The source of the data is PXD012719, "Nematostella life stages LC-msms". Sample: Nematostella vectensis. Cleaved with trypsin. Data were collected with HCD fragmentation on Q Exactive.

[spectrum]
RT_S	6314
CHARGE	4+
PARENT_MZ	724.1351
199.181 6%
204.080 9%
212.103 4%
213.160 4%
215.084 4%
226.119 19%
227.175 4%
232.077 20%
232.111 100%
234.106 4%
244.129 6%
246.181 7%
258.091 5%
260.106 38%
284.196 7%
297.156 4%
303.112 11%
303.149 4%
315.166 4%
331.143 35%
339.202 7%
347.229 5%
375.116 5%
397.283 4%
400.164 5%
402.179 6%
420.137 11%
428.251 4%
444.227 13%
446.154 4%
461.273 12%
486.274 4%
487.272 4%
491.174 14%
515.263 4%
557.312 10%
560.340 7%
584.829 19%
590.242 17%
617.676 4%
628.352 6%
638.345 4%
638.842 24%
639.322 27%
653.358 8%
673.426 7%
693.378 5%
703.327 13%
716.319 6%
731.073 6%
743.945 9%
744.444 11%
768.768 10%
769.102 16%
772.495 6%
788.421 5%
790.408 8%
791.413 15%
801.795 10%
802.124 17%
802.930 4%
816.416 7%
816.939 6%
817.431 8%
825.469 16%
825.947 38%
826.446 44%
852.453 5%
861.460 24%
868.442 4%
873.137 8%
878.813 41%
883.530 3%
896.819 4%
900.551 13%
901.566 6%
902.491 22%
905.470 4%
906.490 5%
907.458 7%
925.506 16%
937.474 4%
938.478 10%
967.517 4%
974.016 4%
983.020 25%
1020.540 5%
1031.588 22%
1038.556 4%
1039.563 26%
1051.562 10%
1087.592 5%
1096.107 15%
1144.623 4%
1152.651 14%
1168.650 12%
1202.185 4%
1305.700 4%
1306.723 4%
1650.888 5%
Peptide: (+57.02)-MAC(+57.02)AVLLLDKAPTFHHMQVLVNTVK
Confidence: 60%
Also possible: M(+57.02)AC(+57.02)AVLLLDKAPTFHHMQVLVNTVK - 25%
Peak assignments, taking the likeliest candidate: 199.181: internal LL-CO; 204.080: internal AC(+57.02)-CO; 213.160: internal VL; 227.175: internal LL; 232.077: internal AC(+57.02); 232.111: a2; 244.129: internal DK; 246.181: y2; 260.106: b2; 284.196: internal AVL; 303.112: internal AC(+57.02)A; 315.166: internal DKA; 331.143: internal C(+57.02)AV; 347.229: y3; 397.283: internal AVLL; 402.179: internal AC(+57.02)AV; 420.137: b3; 428.251: internal LDKA; 444.227: internal C(+57.02)AVL; 461.273: y4; 491.174: b4; 560.340: y5; 584.829: y10^2+; 590.242: b5; 653.358: y11^2+; 673.426: y6; 693.378: y18^3+; 703.327: b6; 731.073: y19^3+; 768.768: y20^3+; 769.102: y20^3+ 13C; 772.495: y7; 801.795: y21^3+; 802.124: y21^3+ 13C; 816.416: b7; 816.939: y14-H2O^2+; 817.431: y14-NH3^2+; 825.469: y22^3+; 825.947: y14^2+; 826.446: y14^2+ 13C; 852.453: y15-H2O^2+; 861.460: y15^2+; 878.813: y23^3+; 883.530: y8-NH3; 900.551: y8; 902.491: y24^3+; 925.506: y16^2+; 974.016: y17-H2O^2+; 983.020: y17^2+; 1031.588: y9; 1039.563: y18^2+; 1087.592: y19-NH3^2+; 1096.107: y19^2+; 1152.651: y20^2+; 1168.650: y10; 1202.185: y21^2+; 1305.700: y11; 1650.888: y14